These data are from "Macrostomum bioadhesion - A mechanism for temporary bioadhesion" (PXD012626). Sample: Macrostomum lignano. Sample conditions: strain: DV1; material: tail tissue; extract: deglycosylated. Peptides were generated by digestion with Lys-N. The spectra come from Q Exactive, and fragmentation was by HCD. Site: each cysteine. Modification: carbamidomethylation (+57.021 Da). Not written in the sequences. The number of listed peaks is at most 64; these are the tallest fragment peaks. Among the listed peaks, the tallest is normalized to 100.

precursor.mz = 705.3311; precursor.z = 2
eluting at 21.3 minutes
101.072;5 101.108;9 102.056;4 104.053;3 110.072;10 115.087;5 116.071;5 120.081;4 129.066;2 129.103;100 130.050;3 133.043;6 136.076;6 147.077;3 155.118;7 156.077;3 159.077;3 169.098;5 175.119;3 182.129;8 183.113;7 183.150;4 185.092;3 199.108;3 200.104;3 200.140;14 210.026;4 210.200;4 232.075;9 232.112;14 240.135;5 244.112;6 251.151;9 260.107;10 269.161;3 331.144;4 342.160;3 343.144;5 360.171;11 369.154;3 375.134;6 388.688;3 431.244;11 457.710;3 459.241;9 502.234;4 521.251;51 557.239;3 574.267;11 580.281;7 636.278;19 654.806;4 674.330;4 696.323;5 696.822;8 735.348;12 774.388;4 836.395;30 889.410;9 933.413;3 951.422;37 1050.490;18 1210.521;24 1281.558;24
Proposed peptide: KACVDTVDGGRMT
Confidence: 99%
Modifications: only the fixed ones | Monoisotopic mass: 1408.6439 Da | Bond coverage: 10 of 12 | Observed mass: 1408.648 Da | Stretches of unproven order: M12-T13
Peak annotations: a1 = 101.108, y1-H2O = 102.056, imm. M = 104.053, imm. C(cam) = 133.043, b2-H2O = 182.129, b2-NH3 = 183.113, b2 = 200.140, int(AC) = 232.075, int(CV-CO) = 232.112, int(CV) = 260.107, int(ACV) = 331.144, b3-H2O = 342.160, b3-NH3 = 343.144, b3 = 360.171, int(CVD) = 375.134, a4 = 431.244, b4 = 459.241, b10 2+ = 502.234, y5 = 521.251, b5-NH3 = 557.239, b5 = 574.267, b11 2+ = 580.281, y6 = 636.278, precursor-H2O 2+ = 696.323, precursor-NH3 2+ = 696.822, y7 = 735.348, b7 = 774.388, y8 = 836.395, b8 = 889.410, y9-H2O = 933.413, y9 = 951.422, y10 = 1050.490, y11 = 1210.521, y12 = 1281.558